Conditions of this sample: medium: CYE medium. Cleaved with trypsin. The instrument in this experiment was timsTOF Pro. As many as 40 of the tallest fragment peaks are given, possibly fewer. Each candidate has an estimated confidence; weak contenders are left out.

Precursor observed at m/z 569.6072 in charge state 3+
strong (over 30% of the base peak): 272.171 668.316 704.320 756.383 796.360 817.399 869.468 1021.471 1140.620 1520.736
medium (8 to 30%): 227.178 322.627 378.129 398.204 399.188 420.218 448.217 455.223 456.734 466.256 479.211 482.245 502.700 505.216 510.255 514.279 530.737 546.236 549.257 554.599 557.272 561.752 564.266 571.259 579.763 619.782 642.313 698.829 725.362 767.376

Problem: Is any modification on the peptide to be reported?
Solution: Nope.

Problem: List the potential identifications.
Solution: WAYKHPQPDDFFR
Confidence: 99%

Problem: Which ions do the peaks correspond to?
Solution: 796.360: y6 | 1021.471: y8 | 1520.736: y12 | 378.129: internal DDF | 571.259: y9-NH3++ | 619.782: b10++ | 725.362: y11++ | 579.763: y9++

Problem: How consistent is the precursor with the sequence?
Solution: Taking 569.6073 as the calculated m/z, the error equals -0.2 ppm.

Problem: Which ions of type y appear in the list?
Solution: y6, y8, y9, y11 and y12.

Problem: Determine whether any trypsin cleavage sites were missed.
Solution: 1 found, after K4.